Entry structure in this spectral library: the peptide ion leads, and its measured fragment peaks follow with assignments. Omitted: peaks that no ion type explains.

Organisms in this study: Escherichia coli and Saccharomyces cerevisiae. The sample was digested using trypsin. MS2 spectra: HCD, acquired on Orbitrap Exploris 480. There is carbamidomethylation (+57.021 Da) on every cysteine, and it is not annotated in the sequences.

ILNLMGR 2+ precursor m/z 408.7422
158.093 4 y1-NH3
175.119 9 y1
199.180 56 a2
200.139 6 internal-LN-CO
215.113 4 y2-NH3
227.175 15 b2
228.134 11 internal-LN
232.140 8 y2
341.219 6 b3
346.155 7 y3-NH3
359.177 4 internal-NLM
363.180 12 y3
476.264 16 y4
573.281 14 y5-NH3
590.307 100 y5
686.362 6 y6-NH3
703.390 39 y6
Match confidence: high

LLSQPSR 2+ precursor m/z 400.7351
175.119 8 y1
199.180 44 a2
201.123 11 internal-LS
227.175 15 b2
359.206 29 y3
392.227 17 prec-NH3^2
487.264 8 y4
574.295 100 y5
687.371 15 y6
Match confidence: high